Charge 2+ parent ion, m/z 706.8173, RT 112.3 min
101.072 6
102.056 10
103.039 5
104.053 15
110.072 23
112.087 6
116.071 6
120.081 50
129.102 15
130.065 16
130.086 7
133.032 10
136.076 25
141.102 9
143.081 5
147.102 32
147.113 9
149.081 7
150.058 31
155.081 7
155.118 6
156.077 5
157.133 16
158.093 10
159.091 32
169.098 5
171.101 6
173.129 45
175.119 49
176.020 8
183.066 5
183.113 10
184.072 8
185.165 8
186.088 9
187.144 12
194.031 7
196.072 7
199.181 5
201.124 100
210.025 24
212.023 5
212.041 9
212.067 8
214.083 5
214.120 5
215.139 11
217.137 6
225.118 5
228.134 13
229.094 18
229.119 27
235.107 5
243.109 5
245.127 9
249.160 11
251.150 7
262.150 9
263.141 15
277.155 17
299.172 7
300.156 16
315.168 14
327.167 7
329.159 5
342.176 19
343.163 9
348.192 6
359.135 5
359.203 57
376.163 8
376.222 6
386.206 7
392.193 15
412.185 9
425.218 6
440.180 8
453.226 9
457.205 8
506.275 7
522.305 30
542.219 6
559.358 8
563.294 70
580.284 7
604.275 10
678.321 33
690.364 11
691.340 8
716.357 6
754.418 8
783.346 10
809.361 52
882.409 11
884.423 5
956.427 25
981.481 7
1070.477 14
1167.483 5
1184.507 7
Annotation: 175.119 [y1 +R], 262.150 [y2 +S], 359.203 [y3 +P], 506.275 [y4 +F], 563.294 [y5 +G], 678.321 [y6 +D], 809.361 [y7 +M], 956.427 [y8 +F], 1070.477 [y9 +N], 1184.507 [y10 +N], 229.119 [b2 +DL], 343.163 [b3 +N], 457.205 [b4 +N], 604.275 [b5 +F], 158.093 [y1-NH3], 245.127 [y2-NH3], 342.176 [y3-NH3], 1167.483 [y10-NH3], 440.180 [b4-NH3], 201.124 [a2], 315.168 [a3], 228.134 [internal-LN], 229.094 [internal-NN], 376.163 [internal-NNF], 104.053 [M immonium], 112.087 [R-NH3 immonium], 120.081 [F immonium]
What it could be:
* DLNNFMDGFPSR [99%]
PTMs: none; Theoretical neutral mass: 1411.6190 Da; Error: +0.7 ppm; Bond coverage: 10 of 11; Protein match: Intraflagellar transport protein 74 (IFT74, Q6RCE1); Measured neutral mass: 1411.620 Da

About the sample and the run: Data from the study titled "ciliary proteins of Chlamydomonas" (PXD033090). In terms of species, the sample is from Chlamydomonas reinhardtii. The study asks how different transition zone proteins control the protein composition of cilia in Chlamydomonas reinhardtii. Cilia were isolated from wild type and three transition zone mutants (tctn1, cep290, nphp4) and profiled by label-free proteomics. Sample conditions: strain: 21gr (CC-1690, mt+); genotype: wild type; material: cilia. For digestion, trypsin was used. Measured on Q Exactive HF (HCD).